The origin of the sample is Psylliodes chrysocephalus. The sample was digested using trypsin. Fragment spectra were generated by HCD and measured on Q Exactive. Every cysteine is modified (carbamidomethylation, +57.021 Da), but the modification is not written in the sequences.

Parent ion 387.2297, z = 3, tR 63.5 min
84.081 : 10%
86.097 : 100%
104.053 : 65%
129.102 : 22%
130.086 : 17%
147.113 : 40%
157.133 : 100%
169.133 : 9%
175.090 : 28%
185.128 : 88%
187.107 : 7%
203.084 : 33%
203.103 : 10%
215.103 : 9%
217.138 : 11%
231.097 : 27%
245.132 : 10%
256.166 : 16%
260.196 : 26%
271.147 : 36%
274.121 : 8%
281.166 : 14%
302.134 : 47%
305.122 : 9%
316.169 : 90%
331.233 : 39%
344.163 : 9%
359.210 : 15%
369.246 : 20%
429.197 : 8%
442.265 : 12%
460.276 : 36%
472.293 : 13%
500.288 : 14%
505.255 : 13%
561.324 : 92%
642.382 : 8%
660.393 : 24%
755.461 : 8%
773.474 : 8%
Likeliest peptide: ALMALVTEALK
ID confidence: confident, 99%
Modified residues: none | Molecular formula: C52H94N12O15S | Precursor error: -0.8 ppm | Explained intensity: 86% | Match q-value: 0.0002 | Taxon: Psylliodes chrysocephalus | Observed mass: 1158.667 Da
Assigned peaks:
84.081 : 10% (imm K-NH3)
86.097 : 100% (imm L/I)
104.053 : 65% (imm M)
129.102 : 22% (y1-H2O)
130.086 : 17% (y1-NH3)
147.113 : 40% (y1)
157.133 : 100% (a2)
169.133 : 9% (n/a)
175.090 : 28% (int MA-CO)
185.128 : 88% (b2)
187.107 : 7% (n/a)
203.084 : 33% (int MA)
203.103 : 10% (int TE-CO)
215.103 : 9% (n/a)
217.138 : 11% (int LM-CO)
231.097 : 27% (int TE)
245.132 : 10% (int LM)
256.166 : 16% (n/a)
260.196 : 26% (y2)
271.147 : 36% (n/a)
274.121 : 8% (n/a)
281.166 : 14% (y5++)
302.134 : 47% (int TEA)
305.122 : 9% (n/a)
316.169 : 90% (b3)
331.233 : 39% (y3)
344.163 : 9% (n/a)
359.210 : 15% (n/a)
369.246 : 20% (n/a)
429.197 : 8% (n/a)
442.265 : 12% (y4-H2O)
460.276 : 36% (y4)
472.293 : 13% (a5)
500.288 : 14% (b5)
505.255 : 13% (n/a)
561.324 : 92% (y5)
642.382 : 8% (y6-H2O)
660.393 : 24% (y6)
755.461 : 8% (y7-H2O)
773.474 : 8% (y7)